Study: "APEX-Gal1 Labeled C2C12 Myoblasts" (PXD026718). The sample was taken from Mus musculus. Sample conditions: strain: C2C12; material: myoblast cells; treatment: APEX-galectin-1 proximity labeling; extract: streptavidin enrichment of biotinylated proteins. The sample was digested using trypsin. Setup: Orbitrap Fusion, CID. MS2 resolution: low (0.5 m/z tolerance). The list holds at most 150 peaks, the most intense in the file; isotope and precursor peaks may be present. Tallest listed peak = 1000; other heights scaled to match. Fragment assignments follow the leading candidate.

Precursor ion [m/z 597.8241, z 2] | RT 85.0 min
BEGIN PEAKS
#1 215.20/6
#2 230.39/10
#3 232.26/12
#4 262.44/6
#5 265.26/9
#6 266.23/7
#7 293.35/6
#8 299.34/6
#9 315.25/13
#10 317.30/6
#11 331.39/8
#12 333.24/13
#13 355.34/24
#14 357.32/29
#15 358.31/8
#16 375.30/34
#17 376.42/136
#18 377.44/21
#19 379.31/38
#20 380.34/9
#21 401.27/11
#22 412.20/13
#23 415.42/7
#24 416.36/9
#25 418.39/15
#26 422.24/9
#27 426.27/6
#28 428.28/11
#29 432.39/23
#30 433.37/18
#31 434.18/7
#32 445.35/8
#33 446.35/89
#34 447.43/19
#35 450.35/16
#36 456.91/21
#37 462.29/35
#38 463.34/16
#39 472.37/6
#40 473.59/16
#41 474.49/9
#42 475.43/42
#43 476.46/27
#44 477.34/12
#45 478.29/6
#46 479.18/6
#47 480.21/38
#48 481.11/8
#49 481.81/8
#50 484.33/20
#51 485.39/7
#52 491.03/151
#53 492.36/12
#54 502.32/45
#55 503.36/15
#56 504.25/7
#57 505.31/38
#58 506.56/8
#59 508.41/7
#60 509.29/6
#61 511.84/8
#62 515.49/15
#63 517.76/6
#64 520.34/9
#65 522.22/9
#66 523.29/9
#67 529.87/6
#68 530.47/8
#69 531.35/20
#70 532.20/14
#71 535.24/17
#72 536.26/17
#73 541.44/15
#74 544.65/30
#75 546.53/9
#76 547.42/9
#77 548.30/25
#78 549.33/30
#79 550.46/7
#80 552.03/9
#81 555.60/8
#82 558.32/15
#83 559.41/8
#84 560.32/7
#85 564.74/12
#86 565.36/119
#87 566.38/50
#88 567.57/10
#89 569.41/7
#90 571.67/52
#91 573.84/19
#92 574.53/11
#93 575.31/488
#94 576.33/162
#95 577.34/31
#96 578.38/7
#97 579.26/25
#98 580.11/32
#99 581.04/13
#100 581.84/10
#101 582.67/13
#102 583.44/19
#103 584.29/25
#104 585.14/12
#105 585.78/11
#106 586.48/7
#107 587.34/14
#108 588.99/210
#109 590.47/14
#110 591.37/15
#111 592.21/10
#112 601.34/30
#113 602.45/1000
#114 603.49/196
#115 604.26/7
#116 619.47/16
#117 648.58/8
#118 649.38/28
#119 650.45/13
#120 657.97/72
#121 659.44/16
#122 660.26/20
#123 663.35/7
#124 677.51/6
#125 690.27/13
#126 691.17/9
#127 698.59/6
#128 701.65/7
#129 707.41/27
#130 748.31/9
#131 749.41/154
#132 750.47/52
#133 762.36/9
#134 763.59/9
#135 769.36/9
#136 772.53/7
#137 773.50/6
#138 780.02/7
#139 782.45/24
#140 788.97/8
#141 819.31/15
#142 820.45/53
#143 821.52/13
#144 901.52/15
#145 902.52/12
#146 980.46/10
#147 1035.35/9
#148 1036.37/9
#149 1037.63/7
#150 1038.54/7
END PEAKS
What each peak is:
357.32: b3-H2O
358.31: b3-H2O+i
376.42: y1
377.44: y1+i
446.35: b4
447.43: b4+i
491.03: y6^2
505.31: y2
565.36: a5
575.31: b5-H2O
576.33: b5-H2O+i
588.99: prec-H2O^2
602.45: y3
603.49: y3+i
749.41: y4
750.47: y4+i
820.45: y5
821.52: y5+i
First choice: LTC(cam)AFPEK(tmt) (99%)
Chemical formula: C51[13C]4H88N11[15N]O15S | Monoisotopic mass: 1193.6317 Da | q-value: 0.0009 | Protein match: Trophoblast glycoprotein (Tpbg, Q9Z0L0) | Location: 327-334 | Precursor neutral mass: 1193.634 Da | Residues the ladder does not order: L1-T2